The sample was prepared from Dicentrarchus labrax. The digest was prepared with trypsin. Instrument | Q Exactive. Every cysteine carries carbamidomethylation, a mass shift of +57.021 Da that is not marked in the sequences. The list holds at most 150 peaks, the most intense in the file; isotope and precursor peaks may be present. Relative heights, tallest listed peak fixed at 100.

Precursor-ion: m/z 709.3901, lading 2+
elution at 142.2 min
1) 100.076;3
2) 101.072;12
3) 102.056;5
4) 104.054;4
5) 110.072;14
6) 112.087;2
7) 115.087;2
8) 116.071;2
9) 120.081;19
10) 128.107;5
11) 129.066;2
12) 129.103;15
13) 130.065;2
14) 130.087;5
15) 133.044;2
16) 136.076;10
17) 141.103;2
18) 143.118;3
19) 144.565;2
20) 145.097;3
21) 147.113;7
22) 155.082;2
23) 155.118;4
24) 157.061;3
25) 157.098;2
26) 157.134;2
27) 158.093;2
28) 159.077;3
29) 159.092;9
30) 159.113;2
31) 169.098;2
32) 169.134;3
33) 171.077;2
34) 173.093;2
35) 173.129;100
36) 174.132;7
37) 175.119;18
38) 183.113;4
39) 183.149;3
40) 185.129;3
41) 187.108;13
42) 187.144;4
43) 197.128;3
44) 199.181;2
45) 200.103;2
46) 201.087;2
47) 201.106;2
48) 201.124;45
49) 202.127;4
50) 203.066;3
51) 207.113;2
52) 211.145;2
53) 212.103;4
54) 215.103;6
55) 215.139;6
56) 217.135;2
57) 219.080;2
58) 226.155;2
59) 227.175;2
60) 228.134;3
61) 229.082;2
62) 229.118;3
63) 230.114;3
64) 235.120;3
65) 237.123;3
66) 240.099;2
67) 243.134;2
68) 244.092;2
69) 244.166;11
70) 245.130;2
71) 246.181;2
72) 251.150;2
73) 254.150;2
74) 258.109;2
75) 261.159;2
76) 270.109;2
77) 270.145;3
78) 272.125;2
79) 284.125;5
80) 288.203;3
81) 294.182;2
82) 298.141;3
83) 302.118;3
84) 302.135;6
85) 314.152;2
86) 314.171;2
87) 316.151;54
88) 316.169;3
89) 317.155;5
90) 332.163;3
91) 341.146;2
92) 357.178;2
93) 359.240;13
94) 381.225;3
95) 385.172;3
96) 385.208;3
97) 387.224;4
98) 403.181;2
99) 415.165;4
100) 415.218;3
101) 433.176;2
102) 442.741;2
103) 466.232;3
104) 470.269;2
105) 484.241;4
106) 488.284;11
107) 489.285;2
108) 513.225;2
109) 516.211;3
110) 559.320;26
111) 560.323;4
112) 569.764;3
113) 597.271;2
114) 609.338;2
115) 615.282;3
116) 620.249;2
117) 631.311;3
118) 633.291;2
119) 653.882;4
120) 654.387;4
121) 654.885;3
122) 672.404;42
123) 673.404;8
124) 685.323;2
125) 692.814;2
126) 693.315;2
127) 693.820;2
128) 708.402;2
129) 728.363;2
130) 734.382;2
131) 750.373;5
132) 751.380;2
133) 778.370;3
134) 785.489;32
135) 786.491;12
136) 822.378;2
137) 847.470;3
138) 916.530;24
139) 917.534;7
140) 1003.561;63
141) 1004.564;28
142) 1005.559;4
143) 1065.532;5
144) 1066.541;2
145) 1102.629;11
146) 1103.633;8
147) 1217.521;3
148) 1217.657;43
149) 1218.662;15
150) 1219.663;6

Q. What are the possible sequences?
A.
1. TVDVSMILAEAIR (99%)

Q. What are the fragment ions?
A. immonium E = 102.056; immonium M = 104.054; immonium R-NH3 = 112.087; internal-LA-CO = 157.134; y1-NH3 = 158.093; internal-VS-CO = 159.113; internal-VS-H2O = 169.098; internal-AE-CO = 173.093; a2 = 173.129; a2 13C = 174.132; y1 = 175.119; b2-H2O = 183.113; internal-LA = 185.129; internal-VS = 187.108; internal-IL-CO = 199.181; internal-AE = 201.087; b2 = 201.124; b2 13C = 202.127; internal-VD = 215.103; internal-MI-CO = 217.135; internal-SM = 219.080; internal-IL = 227.175; internal-MI = 245.130; internal-AEA = 272.125; internal-DVS-H2O = 284.125; y2 = 288.203; b3-H2O = 298.141; internal-DVS = 302.135; internal-SMI-H2O = 314.152; internal-VDV = 314.171; b3 = 316.151; b3 13C = 317.155; internal-SMI = 332.163; y3 = 359.240; internal-LAEA = 385.208; a4 = 387.224; b4 = 415.218; internal-DVSM = 433.176; y4-H2O = 470.269; b5-H2O = 484.241; y4 = 488.284; y4 13C = 489.285; y5 = 559.320; y5 13C = 560.323; y11++ = 609.338; b6-H2O = 615.282; b6 = 633.291; y6 = 672.404; y6 13C = 673.404; b7-H2O = 728.363; y7 = 785.489; y7 13C = 786.491; y8 = 916.530; y8 13C = 917.534; y9 = 1003.561; y9 13C = 1004.564; y9 13C2 = 1005.559; y10 = 1102.629; y10 13C = 1103.633; y11 = 1217.657; y11 13C = 1218.662; y11 13C2 = 1219.663

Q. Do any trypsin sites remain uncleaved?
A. Zero.

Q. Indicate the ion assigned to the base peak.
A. The ion observed at m/z 173.129 is a2. It represents the first 2 residues (TV), charge 1+, minus CO.